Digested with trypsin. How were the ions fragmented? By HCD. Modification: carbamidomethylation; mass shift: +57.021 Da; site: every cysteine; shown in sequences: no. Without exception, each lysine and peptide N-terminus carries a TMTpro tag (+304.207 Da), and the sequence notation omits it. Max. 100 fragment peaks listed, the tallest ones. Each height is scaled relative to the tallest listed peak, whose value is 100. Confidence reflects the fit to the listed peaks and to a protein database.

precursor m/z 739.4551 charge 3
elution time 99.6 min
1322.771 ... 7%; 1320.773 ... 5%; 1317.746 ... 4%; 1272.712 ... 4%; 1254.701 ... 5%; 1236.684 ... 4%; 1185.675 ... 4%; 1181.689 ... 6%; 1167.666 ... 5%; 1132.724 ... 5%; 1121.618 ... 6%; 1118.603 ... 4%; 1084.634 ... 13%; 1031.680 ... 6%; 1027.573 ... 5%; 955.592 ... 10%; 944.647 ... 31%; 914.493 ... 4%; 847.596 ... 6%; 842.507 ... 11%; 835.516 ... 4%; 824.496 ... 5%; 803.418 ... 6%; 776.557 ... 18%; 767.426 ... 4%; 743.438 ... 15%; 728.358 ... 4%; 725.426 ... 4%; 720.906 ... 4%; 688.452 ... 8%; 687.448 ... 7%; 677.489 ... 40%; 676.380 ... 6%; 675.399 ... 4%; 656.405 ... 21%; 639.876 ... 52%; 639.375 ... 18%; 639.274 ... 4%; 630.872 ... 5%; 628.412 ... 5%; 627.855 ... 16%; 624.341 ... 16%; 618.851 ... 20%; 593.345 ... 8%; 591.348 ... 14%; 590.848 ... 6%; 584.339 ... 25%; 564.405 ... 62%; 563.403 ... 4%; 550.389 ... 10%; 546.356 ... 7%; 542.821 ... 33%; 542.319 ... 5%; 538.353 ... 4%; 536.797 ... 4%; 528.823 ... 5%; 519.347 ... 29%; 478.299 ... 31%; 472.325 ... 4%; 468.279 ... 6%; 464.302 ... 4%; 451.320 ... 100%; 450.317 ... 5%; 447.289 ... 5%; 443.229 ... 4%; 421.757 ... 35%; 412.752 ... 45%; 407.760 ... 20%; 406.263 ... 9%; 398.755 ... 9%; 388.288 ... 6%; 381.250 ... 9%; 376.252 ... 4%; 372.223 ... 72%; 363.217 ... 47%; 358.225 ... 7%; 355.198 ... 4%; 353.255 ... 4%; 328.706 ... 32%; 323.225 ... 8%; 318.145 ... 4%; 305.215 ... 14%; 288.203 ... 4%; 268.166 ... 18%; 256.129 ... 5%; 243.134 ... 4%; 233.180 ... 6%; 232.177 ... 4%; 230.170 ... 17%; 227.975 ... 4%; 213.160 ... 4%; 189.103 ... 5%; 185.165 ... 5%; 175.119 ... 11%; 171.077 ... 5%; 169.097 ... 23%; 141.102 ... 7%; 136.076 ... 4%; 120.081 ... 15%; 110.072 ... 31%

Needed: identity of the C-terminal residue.
K, that is, lysine.

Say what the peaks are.
  451.32 y(1) +K
  564.41 y(2) +L
  677.49 y(3) +L
  776.56 y(4) +V
  847.60 y(5) +A
  944.65 y(6) +P
  1031.68 y(7) +S
  1132.72 y(8) +T
  406.26 b(1) +T
  519.35 b(2) +I
  656.41 b(3) +H
  328.71 b(3)++
  743.44 b(4) +S
  372.22 b(4)++
  842.51 b(5) +V
  421.76 b(5)++
  955.59 b(6) +L
  478.30 b(6)++
  1084.63 b(7) +E
  542.82 b(7)++
  1185.68 b(8) +T
  593.35 b(8)++
  1272.71 b(9) +S
  720.91 b(11)++ +PA
  725.43 b(4)-H2O
  363.22 b(4)-H2O++
  824.50 b(5)-H2O
  412.75 b(5)-H2O++
  1167.67 b(8)-H2O
  584.34 b(8)-H2O++
  1254.70 b(9)-H2O
  627.86 b(9)-H2O++
  676.38 b(10)-H2O++
  628.41 a(3)
  141.10 int. PA-CO
  169.10 int. PA
  185.17 int. VL-CO
  213.16 int. VL
  243.13 int. LE
  256.13 int. SPA
  268.17 int. PAV
  355.20 int. SPAV
  381.25 int. PAVL
  110.07 H immonium
  305.22 cleaved tag

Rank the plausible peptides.
TIHSVLETSPAVLLK, probability 99%

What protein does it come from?
Polypeptide N-acetylgalactosaminyltransferase 4 (GALNT4, Q8N4A0, Homo sapiens), residues 154 to 168.

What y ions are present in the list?
y1, y2, y3, y4, y5, y6, y7 and y8.